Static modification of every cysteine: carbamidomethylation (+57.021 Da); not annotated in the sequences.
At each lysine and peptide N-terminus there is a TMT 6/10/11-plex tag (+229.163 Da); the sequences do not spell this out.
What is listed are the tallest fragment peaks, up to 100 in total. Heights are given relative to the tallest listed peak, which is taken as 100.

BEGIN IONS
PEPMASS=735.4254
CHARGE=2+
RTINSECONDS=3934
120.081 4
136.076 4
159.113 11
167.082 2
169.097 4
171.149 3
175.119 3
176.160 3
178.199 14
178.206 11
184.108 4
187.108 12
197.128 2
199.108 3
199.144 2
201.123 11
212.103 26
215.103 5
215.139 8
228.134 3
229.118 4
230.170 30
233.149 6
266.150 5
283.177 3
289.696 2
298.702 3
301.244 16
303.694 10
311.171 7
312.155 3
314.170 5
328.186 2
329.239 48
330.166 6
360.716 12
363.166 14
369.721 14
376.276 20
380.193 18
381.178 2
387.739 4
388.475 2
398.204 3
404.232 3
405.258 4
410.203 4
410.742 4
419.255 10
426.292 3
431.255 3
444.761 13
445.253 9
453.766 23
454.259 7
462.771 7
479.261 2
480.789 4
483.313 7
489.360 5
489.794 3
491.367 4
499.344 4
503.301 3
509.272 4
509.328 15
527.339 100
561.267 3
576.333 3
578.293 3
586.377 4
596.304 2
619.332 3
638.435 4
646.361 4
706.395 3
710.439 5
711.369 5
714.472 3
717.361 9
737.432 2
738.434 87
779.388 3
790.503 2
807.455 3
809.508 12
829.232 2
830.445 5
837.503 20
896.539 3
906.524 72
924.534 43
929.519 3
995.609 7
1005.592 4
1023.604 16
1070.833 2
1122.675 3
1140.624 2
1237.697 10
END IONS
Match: VPTPNVSVVDLT, very high, 99%
Mods: only the fixed ones
Chemical formula: C63[13C]4H113N14[15N]O21
Precursor error: +1.5 ppm
Cleavage: one end was not made by the enzyme
Order taken from the database: P4-N5, L11-T12
Ions assigned:
int(VS-CO) 159.113
int(VS-H2O) 169.097
int(VV-CO) 171.149
int(PN-CO) 184.108
int(VS) 187.108
int(PT) 199.108
int(VV) 199.144
int(DL-CO) 201.123
int(PN) 212.103
int(VD) 215.103
y2-H2O 215.139
int(DL) 229.118
tag ion 230.170
y2 233.149
a1 301.244
int(PNV) 311.171
int(VVD) 314.170
int(VDL) 328.186
b1 329.239
y3-H2O 330.166
int(PNVS) 398.204
int(PTPN) 410.203
b2 426.292
a3 499.344
int(PTPNV) 509.272
b3-H2O 509.328
b3 527.339
int(PTPNVS) 596.304
a5 710.439
b5 738.434
a6 809.508
b6 837.503
a7 896.539
b7-H2O 906.524
b7 924.534
a8 995.609
b8-H2O 1005.592
b8 1023.604
b9 1122.675
b10 1237.697

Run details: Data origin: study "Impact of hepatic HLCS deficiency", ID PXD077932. Taxonomy: Mus musculus. Sample details: run type: fraction series; material: liver; genotype: Hlcs floxed; time: 24 h fasted; tmt mix: eGFP-injected control and iCre-injected Hlcs liver knockout; fraction: 3. The enzyme used for digestion was trypsin. Which instrument and fragmentation? Orbitrap Fusion Lumos and HCD.